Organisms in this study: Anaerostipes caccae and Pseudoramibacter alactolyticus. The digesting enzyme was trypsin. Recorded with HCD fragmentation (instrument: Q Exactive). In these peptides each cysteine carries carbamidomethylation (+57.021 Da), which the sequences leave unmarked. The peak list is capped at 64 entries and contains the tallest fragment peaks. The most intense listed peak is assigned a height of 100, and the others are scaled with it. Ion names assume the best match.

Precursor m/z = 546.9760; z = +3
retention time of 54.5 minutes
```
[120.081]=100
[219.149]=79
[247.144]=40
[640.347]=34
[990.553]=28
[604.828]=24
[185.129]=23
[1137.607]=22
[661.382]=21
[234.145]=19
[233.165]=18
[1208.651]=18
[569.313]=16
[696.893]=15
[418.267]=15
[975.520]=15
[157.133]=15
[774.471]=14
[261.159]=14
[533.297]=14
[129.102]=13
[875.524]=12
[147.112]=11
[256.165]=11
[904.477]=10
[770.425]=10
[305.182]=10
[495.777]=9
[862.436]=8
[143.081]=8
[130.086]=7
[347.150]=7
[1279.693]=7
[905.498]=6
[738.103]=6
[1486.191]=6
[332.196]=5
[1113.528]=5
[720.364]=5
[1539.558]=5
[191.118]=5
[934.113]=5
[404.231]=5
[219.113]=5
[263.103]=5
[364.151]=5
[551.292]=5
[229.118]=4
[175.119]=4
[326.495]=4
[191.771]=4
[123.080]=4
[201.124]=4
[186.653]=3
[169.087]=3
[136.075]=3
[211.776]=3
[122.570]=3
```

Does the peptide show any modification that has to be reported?
No reportable modification.

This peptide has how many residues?
15 amino acid residues.

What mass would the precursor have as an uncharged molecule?
It comes to 1637.906 Da, via (m/z − 1.00728) × 3.

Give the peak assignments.
120.081: immonium F | 219.149: a2 | 247.144: b2 | 640.347: y12++ | 990.553: y9 | 604.828: y11++ | 185.129: internal-LA | 1137.607: y10 | 661.382: y6 | 234.145: y2 | 233.165: internal-FL-CO | 1208.651: y11 | 569.313: y10++ | 696.893: y13++ | 418.267: y4 | 157.133: internal-LA-CO | 774.471: y7 | 261.159: internal-FL | 533.297: y5 | 129.102: y1-H2O | 875.524: y8 | 147.112: y1 | 256.165: internal-LAA | 770.425: y14++ | 305.182: y3 | 495.777: y9++ | 143.081: internal-AA | 130.086: y1-NH3 | 1279.693: y12 | 332.196: internal-FLA | 191.118: internal-AF-CO | 219.113: internal-AF | 263.103: internal-FD | 364.151: internal-FDT | 229.118: internal-DI | 201.124: y4-NH3++

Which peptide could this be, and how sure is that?
VFLAAFDTIKDIASK 99%

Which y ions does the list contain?
y1, y2, y3, y4, y5, y6, y7, y8, y9, y10, y11, y12, y13 and y14.